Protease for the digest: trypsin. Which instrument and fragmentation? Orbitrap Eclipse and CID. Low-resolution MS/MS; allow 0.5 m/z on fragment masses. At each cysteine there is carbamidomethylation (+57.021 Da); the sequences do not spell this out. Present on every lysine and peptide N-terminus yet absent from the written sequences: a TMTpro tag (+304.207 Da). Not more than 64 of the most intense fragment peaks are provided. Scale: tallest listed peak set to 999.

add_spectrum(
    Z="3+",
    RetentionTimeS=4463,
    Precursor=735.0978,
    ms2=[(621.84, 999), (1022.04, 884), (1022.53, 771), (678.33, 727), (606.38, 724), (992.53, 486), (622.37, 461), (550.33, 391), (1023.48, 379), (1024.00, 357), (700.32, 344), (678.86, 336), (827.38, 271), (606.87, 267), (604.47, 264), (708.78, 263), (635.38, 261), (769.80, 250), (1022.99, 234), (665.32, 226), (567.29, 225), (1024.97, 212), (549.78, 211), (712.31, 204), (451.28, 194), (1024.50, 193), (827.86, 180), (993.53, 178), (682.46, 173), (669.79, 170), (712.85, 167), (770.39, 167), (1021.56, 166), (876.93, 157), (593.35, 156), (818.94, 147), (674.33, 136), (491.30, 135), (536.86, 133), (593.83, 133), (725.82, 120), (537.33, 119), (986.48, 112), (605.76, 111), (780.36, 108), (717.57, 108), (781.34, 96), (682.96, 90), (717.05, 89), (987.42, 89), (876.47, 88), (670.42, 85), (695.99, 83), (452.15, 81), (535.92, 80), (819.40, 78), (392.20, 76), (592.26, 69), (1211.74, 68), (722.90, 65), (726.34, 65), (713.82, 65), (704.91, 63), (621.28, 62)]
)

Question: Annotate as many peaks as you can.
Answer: 451.28 is y1+; 550.33 is y2+; 665.32 is y3+; 780.36 is y4+; 992.53 is y6+; 876.47 is y10++; 567.29 is b2+; 549.78 is b4++; 1211.74 is b5+; 606.38 is b5++; 712.31 is b7++; 770.39 is b8++; 827.38 is b9++; 993.53 is y6+ iso1

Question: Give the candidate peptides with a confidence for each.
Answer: FDVKIPDDDVK
Assignment confidence: very strong
Not ruled out: none in contention

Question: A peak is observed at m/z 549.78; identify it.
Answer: That peak, m/z 549.78, is b4++: the first 4 residues (FDVK), charge 2+.